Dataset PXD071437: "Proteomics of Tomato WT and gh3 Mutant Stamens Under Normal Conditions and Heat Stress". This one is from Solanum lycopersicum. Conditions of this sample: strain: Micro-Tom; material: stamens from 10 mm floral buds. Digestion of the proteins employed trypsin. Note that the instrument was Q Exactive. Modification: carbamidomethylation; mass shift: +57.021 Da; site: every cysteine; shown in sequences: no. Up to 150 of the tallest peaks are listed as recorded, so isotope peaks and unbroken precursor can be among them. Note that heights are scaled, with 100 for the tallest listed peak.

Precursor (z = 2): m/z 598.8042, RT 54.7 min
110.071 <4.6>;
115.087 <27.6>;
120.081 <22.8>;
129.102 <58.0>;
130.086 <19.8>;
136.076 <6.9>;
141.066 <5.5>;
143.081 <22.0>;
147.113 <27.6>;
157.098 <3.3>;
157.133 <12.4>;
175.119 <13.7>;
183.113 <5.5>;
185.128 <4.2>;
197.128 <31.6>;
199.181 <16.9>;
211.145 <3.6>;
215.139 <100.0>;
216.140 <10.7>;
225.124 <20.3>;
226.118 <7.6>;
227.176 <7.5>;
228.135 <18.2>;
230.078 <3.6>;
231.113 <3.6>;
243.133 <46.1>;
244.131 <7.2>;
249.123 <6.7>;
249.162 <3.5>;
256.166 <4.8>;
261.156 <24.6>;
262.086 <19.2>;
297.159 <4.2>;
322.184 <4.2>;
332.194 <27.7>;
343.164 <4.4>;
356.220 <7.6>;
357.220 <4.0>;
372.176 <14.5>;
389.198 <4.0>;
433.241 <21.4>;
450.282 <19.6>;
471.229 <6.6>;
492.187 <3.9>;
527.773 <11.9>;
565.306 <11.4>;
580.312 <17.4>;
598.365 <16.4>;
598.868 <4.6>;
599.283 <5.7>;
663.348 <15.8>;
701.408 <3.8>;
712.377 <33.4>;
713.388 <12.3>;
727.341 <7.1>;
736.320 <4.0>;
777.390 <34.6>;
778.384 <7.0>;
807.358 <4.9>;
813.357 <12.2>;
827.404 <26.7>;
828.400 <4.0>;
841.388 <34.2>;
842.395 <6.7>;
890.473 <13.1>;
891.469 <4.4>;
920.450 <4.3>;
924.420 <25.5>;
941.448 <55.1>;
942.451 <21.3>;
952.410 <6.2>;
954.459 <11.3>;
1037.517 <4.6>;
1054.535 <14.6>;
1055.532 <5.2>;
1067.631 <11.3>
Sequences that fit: {"ELINM(ox)FTANK": 0.99}
Mods: oxidation on M5
Matched intensity: 47%
Cleavages seen: 8 of 9
Precursor neutral mass: 1195.594 Da
Residues whose order the peaks leave open: E1-L2
Assignments: a2 (215.139); y1-H2O (129.102); b2 (243.133); y7-CH4SO (777.390); y7 (841.388); y3 (332.194); y1 (147.113); y2 (261.156); imm. F (120.081); y4 (433.241); b2-H2O (225.124); y1-NH3 (130.086); y5 (580.312); y6-CH4SO (663.348); y8-CH4SO (890.473); y8 (954.459); a2 13C (216.140); b3 (356.220); y2-NH3 (244.131); y6 (727.341); y7 13C (842.395); y8-CH4SO 13C (891.469); b3 13C (357.220)
Likely also present: AALNDFDRFK/2 at m/z 598.81, with b2 (143.081); b3 (256.166); y3 (450.282); y4 (565.306); y5 (712.377); y6 (827.404); y7 (941.448); y8 (1054.535)